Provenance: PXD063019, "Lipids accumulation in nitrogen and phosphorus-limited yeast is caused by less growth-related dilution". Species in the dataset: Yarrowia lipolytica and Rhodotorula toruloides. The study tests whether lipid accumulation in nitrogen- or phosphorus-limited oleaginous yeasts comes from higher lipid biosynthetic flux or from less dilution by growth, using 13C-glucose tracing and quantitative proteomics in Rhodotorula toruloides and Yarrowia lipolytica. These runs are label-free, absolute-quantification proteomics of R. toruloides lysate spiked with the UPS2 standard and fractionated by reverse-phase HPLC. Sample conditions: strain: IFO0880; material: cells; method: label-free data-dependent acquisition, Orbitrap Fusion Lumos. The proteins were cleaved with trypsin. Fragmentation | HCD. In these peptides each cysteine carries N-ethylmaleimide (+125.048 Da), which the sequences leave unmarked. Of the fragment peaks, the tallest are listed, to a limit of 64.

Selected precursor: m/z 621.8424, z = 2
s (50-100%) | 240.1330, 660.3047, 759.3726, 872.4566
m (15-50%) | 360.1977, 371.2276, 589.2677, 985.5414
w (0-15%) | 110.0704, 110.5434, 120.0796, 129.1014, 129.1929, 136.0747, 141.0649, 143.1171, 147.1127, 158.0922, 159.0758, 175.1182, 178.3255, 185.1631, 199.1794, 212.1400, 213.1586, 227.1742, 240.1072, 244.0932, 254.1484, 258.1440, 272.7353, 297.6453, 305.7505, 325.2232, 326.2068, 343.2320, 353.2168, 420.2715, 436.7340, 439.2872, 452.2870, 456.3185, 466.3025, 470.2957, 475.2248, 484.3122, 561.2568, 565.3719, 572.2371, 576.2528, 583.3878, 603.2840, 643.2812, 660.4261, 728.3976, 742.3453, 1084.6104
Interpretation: GTVIIVANDGQR
Probability: 99%
Monoisotopic mass: 1241.6728 Da
Precursor error: -2.1 ppm
Matched intensity: 88%
Marked peaks: y8 872.4566, y7 759.3726, b3-18 240.1330, y6 660.3047, b4 371.2276, y9 985.5414, y3 360.1977, y5 589.2677, b3 258.1440, a4 343.2320, b5 484.3122, int. II-28 199.1794, y1 175.1182, int. II 227.1742, int. VI-28 185.1631, b5-18 466.3025, int. VI 213.1586, b4-18 353.2168, a5 456.3185, y7-17 742.3453, y4 475.2248, y10 1084.6104, y6-17 643.2812, y8^2 436.7340, b6-18 565.3719, y5-17 572.2371, b2-18 141.0649, b2 159.0758, y1-17 158.0922